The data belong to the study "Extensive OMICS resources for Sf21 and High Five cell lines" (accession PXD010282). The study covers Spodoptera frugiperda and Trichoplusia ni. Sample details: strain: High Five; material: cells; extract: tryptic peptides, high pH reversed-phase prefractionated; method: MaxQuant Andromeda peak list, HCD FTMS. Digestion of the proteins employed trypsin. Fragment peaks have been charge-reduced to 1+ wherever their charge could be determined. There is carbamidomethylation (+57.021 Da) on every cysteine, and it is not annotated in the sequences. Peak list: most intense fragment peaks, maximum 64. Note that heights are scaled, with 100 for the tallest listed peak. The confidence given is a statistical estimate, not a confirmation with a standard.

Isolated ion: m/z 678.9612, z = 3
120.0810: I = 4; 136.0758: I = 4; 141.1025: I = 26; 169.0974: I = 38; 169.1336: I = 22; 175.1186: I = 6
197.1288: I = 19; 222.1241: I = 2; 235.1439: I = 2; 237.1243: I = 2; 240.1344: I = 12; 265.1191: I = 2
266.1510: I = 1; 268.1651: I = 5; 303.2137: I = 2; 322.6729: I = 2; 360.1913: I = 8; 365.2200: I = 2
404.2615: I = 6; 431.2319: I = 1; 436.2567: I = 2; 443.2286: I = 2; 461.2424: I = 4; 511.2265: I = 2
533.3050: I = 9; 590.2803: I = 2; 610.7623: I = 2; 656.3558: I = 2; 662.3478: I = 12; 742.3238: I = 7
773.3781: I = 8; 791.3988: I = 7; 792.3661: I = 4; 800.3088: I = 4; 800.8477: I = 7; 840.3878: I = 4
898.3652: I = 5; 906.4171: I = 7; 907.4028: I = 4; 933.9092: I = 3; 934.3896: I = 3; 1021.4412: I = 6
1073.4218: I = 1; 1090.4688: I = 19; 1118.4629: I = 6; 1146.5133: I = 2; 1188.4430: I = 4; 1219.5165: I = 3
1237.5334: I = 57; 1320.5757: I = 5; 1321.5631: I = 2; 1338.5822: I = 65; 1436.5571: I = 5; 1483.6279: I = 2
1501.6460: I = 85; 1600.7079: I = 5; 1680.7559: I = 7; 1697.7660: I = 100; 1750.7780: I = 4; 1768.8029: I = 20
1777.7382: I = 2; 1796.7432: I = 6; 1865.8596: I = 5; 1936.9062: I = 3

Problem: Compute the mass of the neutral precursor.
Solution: 2033.862 Da, where the mass equals 3 times (m/z − 1.00728).

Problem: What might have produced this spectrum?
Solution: APAPVYTFS(ph)DDEEETKR (prob. 99%)

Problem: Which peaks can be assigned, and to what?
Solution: {"120.0810": "imm(F)", "136.0758": "imm(Y)", "141.1025": "a2", "169.0974": "b2", "169.1336": "PV-CO internal", "175.1186": "y1", "197.1288": "PV internal", "222.1241": "b3-H2O", "237.1243": "YT-CO internal", "240.1344": "b3", "265.1191": "YT internal", "266.1510": "PAP internal", "268.1651": "APV internal", "303.2137": "y2", "322.6729": "y5-H2O(2+)", "360.1913": "PVY internal", "365.2200": "PAPV internal", "404.2615": "y3", "431.2319": "APVY internal", "436.2567": "b5", "461.2424": "PVYT internal", "511.2265": "y8(2+)", "533.3050": "y4", "662.3478": "y5", "773.3781": "y6-H2O", "791.3988": "y6", "800.3088": "y12(2+)", "906.4171": "y7", "1021.4412": "y8", "1090.4688": "y9-H3PO4", "1146.5133": "b11-H3PO4", "1188.4430": "y9", "1237.5334": "y10-H3PO4", "1338.5822": "y11-H3PO4", "1436.5571": "y11", "1501.6460": "y12-H3PO4", "1600.7079": "y13-H3PO4", "1697.7660": "y14-H3PO4", "1768.8029": "y15-H3PO4", "1777.7382": "y14-H2O", "1865.8596": "y16-H3PO4"}

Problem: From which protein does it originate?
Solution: Eukaryotic translation initiation factor 3 subunit C (LOC118274724, A0A2H1V5U3, Spodoptera frugiperda), residues 25 to 41 (not unique: other genes encoding it, 1).